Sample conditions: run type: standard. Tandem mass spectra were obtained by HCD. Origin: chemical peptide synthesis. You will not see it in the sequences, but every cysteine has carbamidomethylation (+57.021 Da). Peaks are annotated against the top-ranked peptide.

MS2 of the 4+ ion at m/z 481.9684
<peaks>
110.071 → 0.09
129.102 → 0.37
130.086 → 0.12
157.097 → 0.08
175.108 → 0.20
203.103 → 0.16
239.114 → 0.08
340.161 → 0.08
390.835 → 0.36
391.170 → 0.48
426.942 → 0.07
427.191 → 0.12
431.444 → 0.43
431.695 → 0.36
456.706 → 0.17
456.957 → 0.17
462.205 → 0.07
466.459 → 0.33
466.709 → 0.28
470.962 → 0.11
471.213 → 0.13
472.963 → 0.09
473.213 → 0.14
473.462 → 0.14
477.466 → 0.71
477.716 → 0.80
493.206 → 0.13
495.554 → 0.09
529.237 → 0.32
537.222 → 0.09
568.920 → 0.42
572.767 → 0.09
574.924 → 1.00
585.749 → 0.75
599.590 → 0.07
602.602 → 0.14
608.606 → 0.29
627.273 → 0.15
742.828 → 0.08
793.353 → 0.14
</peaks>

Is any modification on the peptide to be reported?
No, nothing to report.

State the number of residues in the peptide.
The peptide is 16 residues long.

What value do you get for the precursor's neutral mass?
1923.844 Da, found by subtracting 1.00728 from the m/z and multiplying the difference by 4.

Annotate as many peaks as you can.
y_4 at 493.206, y_6++ +CK at 391.170, y_8++ +YE at 537.222, y_9++ +P at 585.749, y_9+++ at 390.835, y_12++ +GEK at 742.828, y_12+++ at 495.554, y_13++ +T at 793.353, y_13+++ at 529.237, y_14+++ +H at 574.924, y_14++++ at 431.444, y_15+++ +T at 608.606, y_15++++ at 456.706, b_2 +TT at 203.103, b_3 +H at 340.161, b_6 +TGE at 627.273, b_10++ at 572.767, y_1-H2O at 129.102, y_1-NH3 at 130.086, a_2 at 175.108, precursor-H2O++++ at 477.466, precursor-NH3++++ at 477.716, TH internal at 239.114, imm(H) at 110.071, y_14++++ isotope at 431.695, y_15++++ isotope at 456.957

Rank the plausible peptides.
- TTHTGEKPYECKECGK 99%